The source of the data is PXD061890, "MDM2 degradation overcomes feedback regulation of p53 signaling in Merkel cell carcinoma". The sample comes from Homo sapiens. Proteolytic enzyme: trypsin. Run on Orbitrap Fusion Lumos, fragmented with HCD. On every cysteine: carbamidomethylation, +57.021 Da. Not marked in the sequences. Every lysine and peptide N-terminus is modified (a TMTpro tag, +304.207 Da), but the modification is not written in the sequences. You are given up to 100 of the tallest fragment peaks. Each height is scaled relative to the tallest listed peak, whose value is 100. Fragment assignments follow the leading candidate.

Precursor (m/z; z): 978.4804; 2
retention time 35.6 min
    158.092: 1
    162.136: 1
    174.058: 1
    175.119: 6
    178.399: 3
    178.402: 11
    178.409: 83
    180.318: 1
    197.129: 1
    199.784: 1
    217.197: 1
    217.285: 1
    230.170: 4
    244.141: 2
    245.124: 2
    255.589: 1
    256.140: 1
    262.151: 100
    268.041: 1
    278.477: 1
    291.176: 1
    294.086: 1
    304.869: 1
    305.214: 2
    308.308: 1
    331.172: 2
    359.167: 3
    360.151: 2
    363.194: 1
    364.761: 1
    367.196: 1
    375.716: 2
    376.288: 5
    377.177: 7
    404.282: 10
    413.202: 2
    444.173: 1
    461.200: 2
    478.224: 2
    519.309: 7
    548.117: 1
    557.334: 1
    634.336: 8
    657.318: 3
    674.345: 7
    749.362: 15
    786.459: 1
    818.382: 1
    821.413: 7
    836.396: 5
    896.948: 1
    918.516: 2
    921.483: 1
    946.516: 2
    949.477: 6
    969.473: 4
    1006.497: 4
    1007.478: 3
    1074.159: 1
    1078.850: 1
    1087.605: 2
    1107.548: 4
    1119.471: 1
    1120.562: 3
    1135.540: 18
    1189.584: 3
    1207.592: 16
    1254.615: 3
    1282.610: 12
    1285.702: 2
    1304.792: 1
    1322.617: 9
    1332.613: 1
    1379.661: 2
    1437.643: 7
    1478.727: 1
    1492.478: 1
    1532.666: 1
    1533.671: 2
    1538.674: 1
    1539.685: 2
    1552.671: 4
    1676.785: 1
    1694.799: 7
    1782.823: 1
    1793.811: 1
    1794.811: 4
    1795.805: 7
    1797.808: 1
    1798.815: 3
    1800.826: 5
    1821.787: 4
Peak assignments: 158.09 = y1-NH3+, 175.12 = y1+, 197.13 = int PV, 244.14 = y2-H2O+, 245.12 = y2-NH3+, 262.15 = y2+, 305.21 = intact tag, 359.17 = y3-H2O+, 360.15 = y3-NH3+, 376.29 = a1+, 377.18 = y3+, 404.28 = b1+, 413.20 = int PVTN[Deamidated], 461.20 = y4-NH3+, 478.22 = y4+, 519.31 = b2+, 634.34 = b3+, 657.32 = y6-NH3+, 674.35 = y6+, 749.36 = b4+, 818.38 = b5-H2O+, 821.41 = y7+, 836.40 = b5+, 921.48 = a6+, 949.48 = b6+, 969.47 = precursor-H2O++, 1006.50 = b7+, 1007.48 = y9+, 1107.55 = a8+, 1120.56 = y10+, 1135.54 = b8+, 1189.58 = y11-H2O+, 1207.59 = y11+, 1254.62 = a9+, 1282.61 = b9+, 1322.62 = y12+, 1379.66 = b10+, 1437.64 = y13+, 1478.73 = b11+, 1552.67 = y14+, 1676.79 = b13-H2O+, 1694.80 = b13+
Possible identities: {"VDDDSLGEFPVTN[Deamidated]SR": "99%"}
Chemical formula: C77[13C]7H131N19[15N]2O32
Mass error: +0.9 ppm
Share of listed intensity explained: 63%
Cleavages seen: 14 of 14
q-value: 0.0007
Species: Homo sapiens
Measured neutral mass: 1954.946 Da